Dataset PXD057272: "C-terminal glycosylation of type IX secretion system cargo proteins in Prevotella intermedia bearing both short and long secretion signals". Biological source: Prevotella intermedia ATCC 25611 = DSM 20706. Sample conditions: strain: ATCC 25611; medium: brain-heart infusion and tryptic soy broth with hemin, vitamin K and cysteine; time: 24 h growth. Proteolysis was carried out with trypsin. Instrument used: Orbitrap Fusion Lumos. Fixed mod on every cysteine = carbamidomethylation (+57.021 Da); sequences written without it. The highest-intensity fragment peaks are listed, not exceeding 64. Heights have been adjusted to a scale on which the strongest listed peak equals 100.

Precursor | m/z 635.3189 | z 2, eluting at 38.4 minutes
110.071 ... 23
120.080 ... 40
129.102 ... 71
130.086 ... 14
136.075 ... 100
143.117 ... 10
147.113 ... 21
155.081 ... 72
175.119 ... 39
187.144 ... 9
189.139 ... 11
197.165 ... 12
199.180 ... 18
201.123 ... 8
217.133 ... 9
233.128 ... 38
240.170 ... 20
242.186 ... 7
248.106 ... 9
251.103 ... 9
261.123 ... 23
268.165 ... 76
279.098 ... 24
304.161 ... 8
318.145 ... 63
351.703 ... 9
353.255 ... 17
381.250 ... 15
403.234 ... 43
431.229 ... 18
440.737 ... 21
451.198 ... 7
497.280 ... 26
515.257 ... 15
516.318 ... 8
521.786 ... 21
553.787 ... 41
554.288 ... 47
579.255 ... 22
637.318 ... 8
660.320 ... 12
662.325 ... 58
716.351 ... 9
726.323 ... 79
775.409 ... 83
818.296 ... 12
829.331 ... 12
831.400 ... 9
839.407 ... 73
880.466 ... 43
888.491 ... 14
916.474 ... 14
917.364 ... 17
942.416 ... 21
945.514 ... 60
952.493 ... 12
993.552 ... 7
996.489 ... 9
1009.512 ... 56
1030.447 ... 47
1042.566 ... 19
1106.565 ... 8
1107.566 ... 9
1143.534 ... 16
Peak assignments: y1 +R at 175.119; y2 +E at 304.161; y3 +M(+15.99) at 451.198; y4 +Q at 579.255; y5 +F at 726.323; y6 +I at 839.407; y7 +I at 952.493; y8 +G at 1009.512; y9 +P at 1106.565; y9++ at 553.787; b2 +YP at 261.123; b3 +G at 318.145; b4 +I at 431.229; y4-CH4SO at 515.257; y5-CH4SO at 662.325; y6-CH4SO at 775.409; y7-CH4SO at 888.491; y8-CH4SO at 945.514; y9-CH4SO at 1042.566; y9-CH4SO++ at 521.786; a2 at 233.128; a4 at 403.234; int(PGI) at 268.165; int(PGII) at 381.250; immonium F at 120.080; immonium Y at 136.075; y9++ iso1 at 554.288; y9 iso1 at 1107.566
Proposed sequence: YPGIIFQM(+15.99)ER
Reliability: 99%
Competing matches: none in contention
PTMs: oxidation on M8
Elemental formula: C58H88N14O16S
Cleavages seen: 9 of 9
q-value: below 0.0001
Observed mass: 1268.623 Da
Order not fixed by the main ion series: none